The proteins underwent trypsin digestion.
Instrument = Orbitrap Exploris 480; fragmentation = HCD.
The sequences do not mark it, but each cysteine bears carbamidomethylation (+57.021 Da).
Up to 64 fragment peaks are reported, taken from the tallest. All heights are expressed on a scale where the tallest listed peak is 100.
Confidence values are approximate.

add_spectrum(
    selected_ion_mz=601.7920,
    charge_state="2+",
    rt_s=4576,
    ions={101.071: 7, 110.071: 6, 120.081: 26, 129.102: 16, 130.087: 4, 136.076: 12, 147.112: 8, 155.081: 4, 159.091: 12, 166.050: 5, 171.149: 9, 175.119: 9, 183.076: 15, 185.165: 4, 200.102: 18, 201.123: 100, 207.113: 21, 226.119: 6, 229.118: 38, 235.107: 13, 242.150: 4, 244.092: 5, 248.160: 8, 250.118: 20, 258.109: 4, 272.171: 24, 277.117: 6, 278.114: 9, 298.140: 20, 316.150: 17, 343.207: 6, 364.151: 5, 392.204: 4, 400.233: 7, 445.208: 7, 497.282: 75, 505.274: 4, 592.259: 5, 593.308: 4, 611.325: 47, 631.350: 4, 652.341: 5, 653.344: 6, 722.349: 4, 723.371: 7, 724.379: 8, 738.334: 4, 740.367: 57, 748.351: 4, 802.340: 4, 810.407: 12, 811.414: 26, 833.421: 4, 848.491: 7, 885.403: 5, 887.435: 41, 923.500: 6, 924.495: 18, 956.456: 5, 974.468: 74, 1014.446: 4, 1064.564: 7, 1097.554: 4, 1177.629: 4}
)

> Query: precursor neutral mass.
By the relation M = (m/z − 1.00728) × 2, M is 1201.569 Da.

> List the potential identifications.
DLSFENPGAPR [99%]

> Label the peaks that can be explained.
mz,ion
201.12,a2
497.28,y5
974.47,y9
740.37,y7
611.33,y6
887.44,y8
229.12,b2
120.08,immonium F
272.17,y2
207.11,internal-SF-CO
298.14,b3-H2O
316.15,b3
235.11,internal-SF
175.12,y1
445.21,b4-H2O
400.23,y4
277.12,internal-FE
226.12,internal-PGA
343.21,y3
956.46,y9-H2O
364.15,internal-SFE
244.09,internal-EN
592.26,b5
155.08,internal-PG